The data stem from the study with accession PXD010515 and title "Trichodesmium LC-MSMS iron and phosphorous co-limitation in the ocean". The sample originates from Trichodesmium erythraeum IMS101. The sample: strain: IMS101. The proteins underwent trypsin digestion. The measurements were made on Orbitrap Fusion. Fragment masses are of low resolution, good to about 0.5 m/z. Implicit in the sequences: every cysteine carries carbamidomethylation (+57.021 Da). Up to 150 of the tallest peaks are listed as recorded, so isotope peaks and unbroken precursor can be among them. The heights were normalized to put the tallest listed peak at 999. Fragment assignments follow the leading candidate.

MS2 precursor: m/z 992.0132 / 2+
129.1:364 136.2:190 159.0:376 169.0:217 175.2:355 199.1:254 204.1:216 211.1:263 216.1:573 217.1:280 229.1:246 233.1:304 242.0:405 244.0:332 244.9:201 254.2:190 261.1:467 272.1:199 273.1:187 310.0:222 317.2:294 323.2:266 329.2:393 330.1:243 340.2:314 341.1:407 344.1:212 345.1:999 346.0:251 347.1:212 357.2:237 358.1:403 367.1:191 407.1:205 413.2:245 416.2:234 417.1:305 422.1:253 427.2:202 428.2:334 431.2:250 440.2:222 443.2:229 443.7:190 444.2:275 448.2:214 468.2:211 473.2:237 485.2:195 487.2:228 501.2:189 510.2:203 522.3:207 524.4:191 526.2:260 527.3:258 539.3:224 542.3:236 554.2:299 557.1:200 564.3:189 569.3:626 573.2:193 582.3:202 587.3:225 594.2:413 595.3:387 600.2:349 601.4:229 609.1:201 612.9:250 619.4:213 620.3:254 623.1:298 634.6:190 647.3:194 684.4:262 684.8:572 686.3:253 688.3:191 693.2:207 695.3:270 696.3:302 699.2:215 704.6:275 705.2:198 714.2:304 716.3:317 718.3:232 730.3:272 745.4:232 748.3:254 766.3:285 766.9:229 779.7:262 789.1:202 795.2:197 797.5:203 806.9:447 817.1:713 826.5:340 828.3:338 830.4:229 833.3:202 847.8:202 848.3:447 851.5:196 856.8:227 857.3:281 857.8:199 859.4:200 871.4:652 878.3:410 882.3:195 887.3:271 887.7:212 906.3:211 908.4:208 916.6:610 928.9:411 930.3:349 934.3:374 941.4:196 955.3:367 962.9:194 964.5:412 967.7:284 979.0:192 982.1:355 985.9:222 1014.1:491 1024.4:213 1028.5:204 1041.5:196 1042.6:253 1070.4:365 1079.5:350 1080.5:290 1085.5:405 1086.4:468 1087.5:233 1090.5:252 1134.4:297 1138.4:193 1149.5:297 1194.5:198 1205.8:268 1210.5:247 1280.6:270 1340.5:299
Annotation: 204.1 -> y2+ +GK, 431.2 -> y4+ +NL, 594.2 -> y5+ +Y, 695.3 -> y6+ +T, 766.3 -> y7+ +A, 908.4 -> y9+ +AA, 1079.5 -> y11+ +GN, 216.1 -> b2+ +SQ, 345.1 -> b3+ +E, 444.2 -> b4+ +V, 129.1 -> y1-H2O+, 413.2 -> y4-H2O+, 199.1 -> b2-NH3+, 427.2 -> b4-NH3+, 573.2 -> b5-H2O+, 686.3 -> b6-H2O+, 887.3 -> b8-NH3+, 416.2 -> a4+, 317.2 -> y3+ or a3+, 136.2 -> imm(Y), 1080.5 -> y11+ M+1
Candidate: SQEVFLSLGNAAATYNLGK
Est. probability: 0.90
Alternative assignments: none
Error: +0.5 ppm
Cleavages seen: 10 of 18
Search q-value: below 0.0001
Protein's organism: Trichodesmium erythraeum
Order taken from the database: S1-Q2, F5-L8, G9-N10, N16-L17, G18-K19